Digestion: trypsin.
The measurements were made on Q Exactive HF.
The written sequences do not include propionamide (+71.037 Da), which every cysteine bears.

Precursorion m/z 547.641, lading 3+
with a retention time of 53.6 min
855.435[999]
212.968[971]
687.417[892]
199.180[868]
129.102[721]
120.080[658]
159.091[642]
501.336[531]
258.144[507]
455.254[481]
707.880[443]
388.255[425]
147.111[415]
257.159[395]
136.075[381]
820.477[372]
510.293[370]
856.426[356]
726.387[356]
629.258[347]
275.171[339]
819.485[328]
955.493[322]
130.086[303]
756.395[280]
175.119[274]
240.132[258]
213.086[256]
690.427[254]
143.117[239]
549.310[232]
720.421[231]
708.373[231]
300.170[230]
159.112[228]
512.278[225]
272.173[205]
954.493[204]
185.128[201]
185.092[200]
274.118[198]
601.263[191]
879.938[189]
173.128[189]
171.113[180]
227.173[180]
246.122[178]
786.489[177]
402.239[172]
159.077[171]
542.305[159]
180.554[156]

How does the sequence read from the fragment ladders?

Given a precursor m/z of 547.641 and a charge of 3+, the neutral mass equals 1639.901 Da.

Series: y; read from: C-terminus; start: water plus a proton (19.018):
y1 147.111: +128.093 = K
y2 275.171: +128.060 = Q
y3 388.255: +113.084 = L/I
y4 501.336: +113.081 = L/I
y5 687.417: +186.081 = W
y6 786.489: +99.072 = V
The last y ion falls 854.42 short of MH+, which corresponds to unidentified residues

b series from the N-terminal end, starting value H+ (1.007):
b2 227.173: +226.166 = maybe L/I + L/I
b(n) 726.387: +499.214 = unidentified residues
b(n) 855.435: +129.048 = E
b(n) 954.493: +99.058 = V

Putting the steps together: {226.166}{499.214}EVWLLQK. This is not a full sequence. L is written for L/I.

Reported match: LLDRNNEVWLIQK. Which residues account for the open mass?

LL accounts for the 226.166 gap (calc. 226.168).
DRNN accounts for the 499.214 gap (calc. 499.214).
The peptide's calculated mass is 1639.905 Da.

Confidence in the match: firm, 99%
Peak labels: 855.435 is b7 | 687.417 is y5 | 199.180 is a2 | 129.102 is y1-H2O | 159.091 is immonium W | 501.336 is y4 | 258.144 is y2-NH3 | 707.880 is y11^2 | 388.255 is y3 | 147.111 is y1 | 257.159 is y2-H2O | 726.387 is b6 | 275.171 is y2 | 130.086 is y1-NH3 | 708.373 is b6-H2O | 300.170 is internal WL | 272.173 is internal WL-CO | 954.493 is b8 | 227.173 is b2 | 786.489 is y6